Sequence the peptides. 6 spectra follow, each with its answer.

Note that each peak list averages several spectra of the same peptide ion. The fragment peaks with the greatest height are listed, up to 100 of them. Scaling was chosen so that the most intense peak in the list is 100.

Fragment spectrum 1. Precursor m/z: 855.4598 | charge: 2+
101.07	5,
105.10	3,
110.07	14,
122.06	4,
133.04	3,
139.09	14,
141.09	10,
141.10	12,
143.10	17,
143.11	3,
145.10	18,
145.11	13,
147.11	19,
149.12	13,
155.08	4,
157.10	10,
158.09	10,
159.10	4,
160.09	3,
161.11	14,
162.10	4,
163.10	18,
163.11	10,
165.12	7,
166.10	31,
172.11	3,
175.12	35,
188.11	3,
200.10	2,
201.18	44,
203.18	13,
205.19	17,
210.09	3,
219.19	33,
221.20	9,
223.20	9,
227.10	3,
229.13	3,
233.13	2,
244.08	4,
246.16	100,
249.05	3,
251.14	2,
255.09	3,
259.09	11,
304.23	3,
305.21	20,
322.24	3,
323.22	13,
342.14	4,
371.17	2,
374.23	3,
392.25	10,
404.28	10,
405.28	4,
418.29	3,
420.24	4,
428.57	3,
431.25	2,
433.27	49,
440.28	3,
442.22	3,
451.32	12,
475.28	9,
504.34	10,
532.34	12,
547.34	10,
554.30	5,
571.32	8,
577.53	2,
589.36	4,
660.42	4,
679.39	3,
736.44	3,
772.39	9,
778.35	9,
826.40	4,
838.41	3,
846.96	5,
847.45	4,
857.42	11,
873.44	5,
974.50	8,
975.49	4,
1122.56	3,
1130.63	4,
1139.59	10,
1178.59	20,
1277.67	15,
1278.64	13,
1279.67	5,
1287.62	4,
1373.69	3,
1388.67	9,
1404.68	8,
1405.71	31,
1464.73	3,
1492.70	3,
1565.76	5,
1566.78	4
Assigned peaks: {"101.07": "Q immonium", "158.09": "y1-NH3", "175.12": "y1", "229.13": "y2-NH3", "246.16": "y2", "305.21": "cleaved tag", "405.28": "a1", "433.27": "b1", "504.34": "a2", "532.34": "b2", "554.30": "y5-NH3", "571.32": "y5", "589.36": "b3", "736.44": "b4", "772.39": "y7", "846.96": "p-NH3²⁺", "847.45": "p-NH3²⁺ iso1", "873.44": "y8", "974.50": "y9", "975.49": "y9 iso1", "1122.56": "b8-NH3", "1139.59": "b8", "1178.59": "y11", "1277.67": "y12"}
Putative peptide: [iTRAQ8plex]-QVGFTTSNPLDAR, 99%
Explained intensity: 35% | Protein: 2-oxoglutarate dehydrogenase E1 component (sucA, P0AFG3)

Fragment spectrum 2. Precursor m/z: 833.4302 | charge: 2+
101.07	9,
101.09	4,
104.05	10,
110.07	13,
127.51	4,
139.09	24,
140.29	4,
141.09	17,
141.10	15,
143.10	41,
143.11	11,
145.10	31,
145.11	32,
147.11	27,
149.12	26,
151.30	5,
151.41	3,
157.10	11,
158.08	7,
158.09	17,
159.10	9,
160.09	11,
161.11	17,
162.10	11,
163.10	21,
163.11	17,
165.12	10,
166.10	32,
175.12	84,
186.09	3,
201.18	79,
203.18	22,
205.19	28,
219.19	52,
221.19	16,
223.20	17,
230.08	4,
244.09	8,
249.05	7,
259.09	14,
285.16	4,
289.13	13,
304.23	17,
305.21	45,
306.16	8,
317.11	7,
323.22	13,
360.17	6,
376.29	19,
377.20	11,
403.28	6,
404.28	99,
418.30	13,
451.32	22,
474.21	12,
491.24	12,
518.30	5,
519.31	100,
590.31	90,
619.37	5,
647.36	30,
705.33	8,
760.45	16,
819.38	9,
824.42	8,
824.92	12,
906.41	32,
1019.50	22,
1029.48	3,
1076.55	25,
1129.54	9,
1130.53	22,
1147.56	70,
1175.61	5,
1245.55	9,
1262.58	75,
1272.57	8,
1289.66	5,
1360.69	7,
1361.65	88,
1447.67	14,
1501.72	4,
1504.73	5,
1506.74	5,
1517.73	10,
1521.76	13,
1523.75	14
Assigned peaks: {"101.07": "Q immonium", "104.05": "M immonium", "158.09": "y1-NH3", "175.12": "y1", "186.09": "int(NA)", "230.08": "int(ND)", "244.09": "int(DQ)", "285.16": "int(VNA)", "289.13": "y2-NH3", "305.21": "cleaved tag", "306.16": "y2", "317.11": "int(SND)", "360.17": "y3-NH3", "376.29": "a1", "377.20": "y3", "404.28": "b1", "474.21": "y4-NH3", "491.24": "y4", "519.31": "b2", "590.31": "y5", "619.37": "a3", "647.36": "b3", "705.33": "y6", "760.45": "b4", "819.38": "y7", "824.42": "p-H2O²⁺", "824.92": "p-NH3²⁺", "906.41": "y8", "1019.50": "y9", "1076.55": "b7", "1129.54": "y10-H2O", "1130.53": "y10-NH3", "1147.56": "y10", "1175.61": "b8", "1245.55": "y11-NH3", "1262.58": "y11", "1289.66": "b9", "1360.69": "b10"}
Putative peptide: [iTRAQ8plex]-VDQLSNDVNAMR, 99%
Explained intensity: 51% | Protein: Major outer membrane lipoprotein Lpp (lpp, P69776)

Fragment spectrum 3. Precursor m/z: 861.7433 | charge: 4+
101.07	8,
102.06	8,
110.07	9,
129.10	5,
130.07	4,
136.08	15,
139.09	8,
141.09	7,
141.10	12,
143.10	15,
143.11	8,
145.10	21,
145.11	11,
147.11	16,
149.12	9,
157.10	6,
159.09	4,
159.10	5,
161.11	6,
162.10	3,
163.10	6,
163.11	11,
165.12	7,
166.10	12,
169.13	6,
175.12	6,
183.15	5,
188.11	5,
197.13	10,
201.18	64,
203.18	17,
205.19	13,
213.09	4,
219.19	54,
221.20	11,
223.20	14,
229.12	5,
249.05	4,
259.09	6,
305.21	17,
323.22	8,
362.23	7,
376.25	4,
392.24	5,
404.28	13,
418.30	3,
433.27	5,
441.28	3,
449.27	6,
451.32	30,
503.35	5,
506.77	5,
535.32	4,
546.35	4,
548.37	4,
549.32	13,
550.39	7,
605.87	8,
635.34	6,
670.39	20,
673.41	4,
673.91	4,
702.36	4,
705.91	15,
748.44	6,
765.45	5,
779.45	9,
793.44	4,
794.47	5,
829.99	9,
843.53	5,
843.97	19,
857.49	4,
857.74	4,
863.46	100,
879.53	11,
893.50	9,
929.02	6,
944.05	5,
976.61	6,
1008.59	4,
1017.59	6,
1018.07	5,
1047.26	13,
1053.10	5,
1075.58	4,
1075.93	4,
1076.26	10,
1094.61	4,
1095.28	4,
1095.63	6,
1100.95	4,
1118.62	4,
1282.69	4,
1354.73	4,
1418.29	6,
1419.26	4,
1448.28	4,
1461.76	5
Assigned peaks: {"102.06": "E immonium", "305.21": "cleaved tag", "392.24": "b1", "441.28": "b3²⁺", "449.27": "b2", "451.32": "y1", "549.32": "b5²⁺", "550.39": "y2", "605.87": "b6²⁺", "670.39": "b7²⁺", "673.41": "y9²⁺", "673.91": "y9²⁺ iso1", "705.91": "b8²⁺", "779.45": "b9²⁺", "794.47": "y11²⁺", "829.99": "y12²⁺", "843.97": "b10²⁺", "857.49": "p-NH3⁴⁺", "857.74": "p-NH3⁴⁺ iso1", "879.53": "y5", "893.50": "b11²⁺", "929.02": "b12²⁺", "944.05": "y14²⁺", "976.61": "y6", "1008.59": "y15-H2O²⁺", "1017.59": "y15²⁺", "1053.10": "y16²⁺"}
Putative peptide: [iTRAQ8plex]-SGK[iTRAQ8plex]SELEAFEVALENVRPTVEVK[iTRAQ8plex], 99%
Explained intensity: 25% | Protein: Small ribosomal subunit protein uS7 (rpsG, P02359)

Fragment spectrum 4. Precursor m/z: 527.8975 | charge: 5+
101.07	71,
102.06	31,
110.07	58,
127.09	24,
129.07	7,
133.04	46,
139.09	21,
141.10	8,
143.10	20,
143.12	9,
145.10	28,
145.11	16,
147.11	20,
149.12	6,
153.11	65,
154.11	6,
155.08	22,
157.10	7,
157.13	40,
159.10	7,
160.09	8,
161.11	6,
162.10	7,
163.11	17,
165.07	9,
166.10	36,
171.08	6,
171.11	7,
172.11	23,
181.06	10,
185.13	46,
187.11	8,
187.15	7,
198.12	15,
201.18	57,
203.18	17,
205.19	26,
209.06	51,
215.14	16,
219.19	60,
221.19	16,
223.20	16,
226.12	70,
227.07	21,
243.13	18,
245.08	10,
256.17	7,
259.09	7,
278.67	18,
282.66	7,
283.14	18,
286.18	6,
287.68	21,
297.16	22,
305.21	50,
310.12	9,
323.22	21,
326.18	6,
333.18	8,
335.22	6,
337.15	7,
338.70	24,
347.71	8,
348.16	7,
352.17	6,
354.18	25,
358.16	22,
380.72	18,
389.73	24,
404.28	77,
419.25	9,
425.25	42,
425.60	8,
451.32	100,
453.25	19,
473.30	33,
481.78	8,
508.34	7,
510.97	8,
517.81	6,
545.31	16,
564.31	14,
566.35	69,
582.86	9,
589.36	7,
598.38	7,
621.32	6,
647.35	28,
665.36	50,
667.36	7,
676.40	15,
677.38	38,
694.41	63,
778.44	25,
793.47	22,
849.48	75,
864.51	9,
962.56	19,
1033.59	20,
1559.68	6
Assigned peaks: {"101.07": "Q immonium", "102.06": "E immonium", "133.04": "C(cam) immonium", "256.17": "int(ALA)", "283.14": "int(GPQ)", "286.18": "int(TLA)", "297.16": "int(PQA)", "305.21": "cleaved tag", "338.70": "y3-H2O²⁺", "347.71": "y3²⁺", "354.18": "int(GPQA)", "358.16": "int(LED)", "404.28": "b1", "451.32": "y1", "545.31": "y7²⁺", "564.31": "b2", "566.35": "y2", "647.35": "b3-H2O", "665.36": "b3", "676.40": "y3-H2O", "677.38": "y3-NH3", "694.41": "y3", "778.44": "b4", "793.47": "y4", "849.48": "b5", "864.51": "y5", "962.56": "b6", "1033.59": "b7"}
Putative peptide: [iTRAQ8plex]-VC[Carbamidomethyl]TLALALEDVGPQAVQDK[iTRAQ8plex], 99%
Explained intensity: 43% | Protein: Glutaminase 1 (glsA1, P77454)

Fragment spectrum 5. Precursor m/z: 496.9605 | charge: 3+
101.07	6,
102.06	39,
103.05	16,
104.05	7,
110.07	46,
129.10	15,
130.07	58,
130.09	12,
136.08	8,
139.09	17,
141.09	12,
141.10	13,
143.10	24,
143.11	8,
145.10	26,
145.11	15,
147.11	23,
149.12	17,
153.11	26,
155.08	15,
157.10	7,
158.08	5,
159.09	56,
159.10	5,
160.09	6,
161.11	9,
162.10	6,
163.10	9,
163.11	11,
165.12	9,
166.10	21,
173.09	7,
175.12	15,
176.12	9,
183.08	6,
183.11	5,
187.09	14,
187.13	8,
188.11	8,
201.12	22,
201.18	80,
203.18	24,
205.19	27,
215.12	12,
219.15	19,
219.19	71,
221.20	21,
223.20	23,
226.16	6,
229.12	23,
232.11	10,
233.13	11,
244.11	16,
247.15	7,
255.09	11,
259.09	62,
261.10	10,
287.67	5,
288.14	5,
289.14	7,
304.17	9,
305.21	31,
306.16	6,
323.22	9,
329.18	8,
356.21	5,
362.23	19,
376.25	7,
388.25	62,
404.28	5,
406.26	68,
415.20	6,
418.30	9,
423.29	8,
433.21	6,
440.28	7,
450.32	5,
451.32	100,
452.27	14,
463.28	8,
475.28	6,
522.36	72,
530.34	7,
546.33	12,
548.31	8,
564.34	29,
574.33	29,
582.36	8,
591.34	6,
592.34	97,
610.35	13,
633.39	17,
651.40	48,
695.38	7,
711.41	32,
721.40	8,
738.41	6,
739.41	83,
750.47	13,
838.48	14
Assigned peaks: {"102.06": "E immonium", "159.09": "W immonium", "226.16": "y1²⁺", "305.21": "cleaved tag", "406.26": "b1", "451.32": "y1", "522.36": "y2", "564.34": "a2", "574.33": "b2-H2O", "592.34": "b2", "633.39": "y3-H2O", "651.40": "y3", "711.41": "a3", "721.40": "b3-H2O", "739.41": "b3", "750.47": "y4", "838.48": "b4"}
Putative peptide: [iTRAQ8plex]-TWFVEAK[iTRAQ8plex], 99%
Explained intensity: 37% | Protein: Nucleotide-binding protein YajQ (yajQ, P0A8E7)

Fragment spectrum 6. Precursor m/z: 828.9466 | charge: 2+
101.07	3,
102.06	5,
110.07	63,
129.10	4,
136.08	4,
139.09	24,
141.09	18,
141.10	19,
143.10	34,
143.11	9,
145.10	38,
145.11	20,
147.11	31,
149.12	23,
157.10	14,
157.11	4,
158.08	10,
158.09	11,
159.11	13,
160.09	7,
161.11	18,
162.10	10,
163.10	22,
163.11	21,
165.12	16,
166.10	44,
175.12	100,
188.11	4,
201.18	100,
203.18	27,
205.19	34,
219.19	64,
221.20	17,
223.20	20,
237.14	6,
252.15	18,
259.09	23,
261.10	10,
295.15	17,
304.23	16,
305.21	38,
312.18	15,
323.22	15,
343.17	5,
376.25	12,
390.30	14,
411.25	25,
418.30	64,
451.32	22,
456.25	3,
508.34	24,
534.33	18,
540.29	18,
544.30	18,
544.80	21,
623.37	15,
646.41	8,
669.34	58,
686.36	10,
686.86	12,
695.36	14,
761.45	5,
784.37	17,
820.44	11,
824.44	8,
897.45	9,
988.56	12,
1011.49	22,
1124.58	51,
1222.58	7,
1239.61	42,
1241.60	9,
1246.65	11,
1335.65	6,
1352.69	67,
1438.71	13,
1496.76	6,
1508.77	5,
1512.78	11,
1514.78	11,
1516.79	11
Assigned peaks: {"102.06": "E immonium", "110.07": "H immonium", "157.11": "y1-H2O", "158.09": "y1-NH3", "175.12": "y1", "295.15": "y2-NH3", "305.21": "cleaved tag", "312.18": "y2", "343.17": "int(DIN)", "390.30": "a1", "411.25": "y3", "418.30": "b1", "456.25": "int(DINI)", "540.29": "y4", "646.41": "b3", "669.34": "y5", "784.37": "y6", "820.44": "p-NH3²⁺", "897.45": "y7", "988.56": "b6", "1011.49": "y8", "1124.58": "y9", "1222.58": "y10-NH3", "1239.61": "y10", "1246.65": "b8"}
Putative peptide: [iTRAQ8plex]-LDINIDEEVHR, 99%
Explained intensity: 37% | Protein: Acetyl-coenzyme A carboxylase carboxyl transferase subunit alpha (accA, P0ABD5)

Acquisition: Sample: Escherichia coli. Fragmentation was carried out by HCD.